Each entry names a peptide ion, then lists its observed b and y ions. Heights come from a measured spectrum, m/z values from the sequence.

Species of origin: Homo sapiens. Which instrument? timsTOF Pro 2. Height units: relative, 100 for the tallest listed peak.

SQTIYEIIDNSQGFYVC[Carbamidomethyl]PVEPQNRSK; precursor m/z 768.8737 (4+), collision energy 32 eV
216.098	100	b2
317.146	25	b3
430.230	37	b4
527.786	58	y9^2
593.293	49	b5
607.801	88	y10^2
657.335	63	y11^2
729.400	27	y6
738.867	62	y12^2
812.401	52	y13^2
835.420	45	b7
840.912	69	y14^2
904.941	54	y15^2
948.457	55	y16^2
948.504	59	b8
1005.479	8	y17^2
1054.564	43	y9
1062.992	83	y18^2
1063.531	14	b9
1119.534	71	y19^2
1176.076	32	y20^2
1214.595	60	y10
1322.129	27	y22^2
1476.726	30	y12
1596.754	19	b14

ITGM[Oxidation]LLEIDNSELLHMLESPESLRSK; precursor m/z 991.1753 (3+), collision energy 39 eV
390.246	59	y3
419.196	38	b4
503.330	100	y4
532.280	69	b5
645.364	55	b6
774.407	63	b7
887.491	13	b8
903.489	21	y8
1099.560	73	y19^2
1164.081	75	y20^2
1277.165	15	y22^2

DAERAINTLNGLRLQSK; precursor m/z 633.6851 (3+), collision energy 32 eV
234.145	36	y2
385.693	47	b7^2
401.251	38	y7^2
436.217	100	b8^2
458.272	36	y8^2
472.215	31	b4
475.287	34	y4
543.252	32	b5
549.781	34	b10^2
565.338	25	y10^2
578.291	41	b11^2
622.359	33	y11^2
631.389	20	y5
634.833	39	b12^2
656.336	37	b6
678.902	37	y12^2
712.884	40	b13^2
744.473	33	y6
769.426	56	b14^2
770.379	54	b7
801.494	64	y7
833.455	65	b15^2
871.427	68	b8
876.971	19	b16^2
915.537	39	y8
984.511	20	b9
1028.621	22	y9
1098.554	19	b10
1129.669	31	y10
1155.575	19	b11

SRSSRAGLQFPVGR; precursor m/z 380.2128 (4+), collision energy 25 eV
287.656	53	b5^2
323.175	64	b6^2
331.209	55	y3
351.686	84	b7^2
408.228	5	b8^2
428.262	100	y4
472.257	53	b9^2
472.769	57	y9^2
575.330	69	y5
645.343	77	b6
672.363	39	b13^2
702.364	32	b7
943.507	8	b9

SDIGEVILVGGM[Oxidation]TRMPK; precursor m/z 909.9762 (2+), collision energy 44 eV
601.283	100	b6
714.367	68	b7
827.451	45	b8
893.433	59	y8
992.502	71	y9
1105.586	37	y10
1218.670	31	y11

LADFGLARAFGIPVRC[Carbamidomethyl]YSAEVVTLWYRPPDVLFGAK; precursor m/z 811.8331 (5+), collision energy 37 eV
300.155	81	b3
458.256	87	b9^2
472.266	73	y9^2
560.301	81	b11^2
616.843	83	b12^2
631.848	77	y11^2
634.392	82	y6
724.888	84	y12^2
749.419	66	y7
781.430	74	y13^2
831.954	83	y14^2
881.488	35	y15^2
931.022	72	y16^2
943.525	30	y9
954.501	72	b17^2
995.543	100	y17^2
998.017	90	b18^2
1033.536	56	b19^2
1098.057	58	b20^2
1119.595	41	b11
1147.591	36	b21^2
1232.679	22	b12
1428.800	57	b14

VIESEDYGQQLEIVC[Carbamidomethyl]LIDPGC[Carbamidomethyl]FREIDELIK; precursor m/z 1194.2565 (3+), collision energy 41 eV
260.197	64	y2
429.234	68	b4
502.324	30	y4
558.277	50	b5
673.304	83	b6
738.879	92	y12^2
796.393	86	y13^2
836.367	54	b7
893.389	37	b8
989.492	100	y16^2
1021.447	56	b9
1039.026	90	y17^2
1095.568	59	y18^2
1149.506	53	b10
1160.090	60	y19^2
1262.590	7	b11
1280.661	36	y21^2
1373.201	61	y23^2
1391.633	18	b12
1476.752	26	y12
1504.717	68	b13
1512.246	66	y25^2
1576.768	19	y26^2
1620.284	38	y27^2

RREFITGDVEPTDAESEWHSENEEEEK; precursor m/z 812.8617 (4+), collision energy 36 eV
488.254	97	b8^2
565.733	23	y9^2
602.309	75	b10^2
658.773	80	y10^2
663.283	59	y5
758.873	88	b13^2
777.326	54	y6
975.501	100	b8
993.401	51	y8
1059.990	65	b18^2
1074.569	46	b9
1087.935	80	y18^2
1130.460	7	y9
1316.539	30	y10

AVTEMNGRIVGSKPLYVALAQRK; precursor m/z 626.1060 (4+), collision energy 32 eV
303.214	66	y2
343.719	100	y6^2
401.203	74	b4
430.208	70	b8^2
431.272	40	y3
502.310	73	y4
531.327	43	y9^2
532.244	47	b5
579.853	77	y10^2
615.394	64	y5
686.431	87	y6
687.417	95	y12^2
715.928	73	y13^2
765.462	51	y14^2
785.499	84	y7
859.409	40	b8
908.493	29	b17^2
948.562	74	y8
972.493	35	b9
1000.554	43	b19^2
1061.647	32	y9
1158.699	59	y10
1215.615	45	b12
1286.794	20	y11
1343.710	23	b13

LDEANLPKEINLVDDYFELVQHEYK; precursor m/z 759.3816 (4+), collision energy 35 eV
229.118	67	b2
358.161	16	b3
429.198	41	b4
439.219	55	y3
458.748	97	y7^2
543.241	31	b5
576.278	25	y4
675.867	71	b12^2
678.335	58	y10^2
704.336	68	y5
725.401	80	b13^2
735.849	77	y11^2
803.405	39	y6
840.428	58	b15^2
842.896	100	y13^2
899.438	16	y14^2
1123.599	33	b10
1298.650	46	b22^2
1339.179	32	y22^2
1470.690	16	y11
1585.717	18	y12